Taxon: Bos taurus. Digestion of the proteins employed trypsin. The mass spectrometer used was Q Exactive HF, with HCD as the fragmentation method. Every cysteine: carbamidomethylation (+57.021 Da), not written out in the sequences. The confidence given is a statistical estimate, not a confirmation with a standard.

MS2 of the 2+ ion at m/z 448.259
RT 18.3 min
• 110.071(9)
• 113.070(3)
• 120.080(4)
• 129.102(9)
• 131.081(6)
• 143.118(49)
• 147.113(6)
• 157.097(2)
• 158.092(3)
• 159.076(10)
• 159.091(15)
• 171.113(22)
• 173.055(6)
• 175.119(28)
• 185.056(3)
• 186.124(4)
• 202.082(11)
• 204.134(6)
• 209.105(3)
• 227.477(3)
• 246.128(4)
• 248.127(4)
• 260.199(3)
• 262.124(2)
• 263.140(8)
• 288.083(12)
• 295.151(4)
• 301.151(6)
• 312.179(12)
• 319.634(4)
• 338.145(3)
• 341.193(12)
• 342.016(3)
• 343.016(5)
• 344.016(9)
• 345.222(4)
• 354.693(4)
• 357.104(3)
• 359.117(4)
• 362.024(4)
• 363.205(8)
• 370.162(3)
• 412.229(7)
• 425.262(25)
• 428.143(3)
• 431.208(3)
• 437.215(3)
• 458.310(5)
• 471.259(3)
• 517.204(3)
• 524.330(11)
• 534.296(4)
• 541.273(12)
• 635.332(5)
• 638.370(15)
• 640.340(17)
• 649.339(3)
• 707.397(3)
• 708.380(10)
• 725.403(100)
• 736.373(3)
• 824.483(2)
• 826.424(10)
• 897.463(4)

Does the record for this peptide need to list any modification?
No.

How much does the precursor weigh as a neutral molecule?
894.503 Da, from (m/z − 1.00728) × 2.

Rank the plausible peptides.
AVSNVIHR
Chance of being right: 99%

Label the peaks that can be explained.
725.403 (y6), 143.118 (a2), 175.119 (y1), 425.262 (y3), 171.113 (b2), 638.370 (y5), 312.179 (y2), 202.082 (internal-SN), 524.330 (y4), 708.380 (y6-NH3), 110.071 (immonium H), 363.205 (y6++), 301.151 (internal-VSN), 354.693 (y6-NH3++), 295.151 (y2-NH3), 158.092 (y1-NH3), 707.397 (y6-H2O), 471.259 (b5), 824.483 (y7)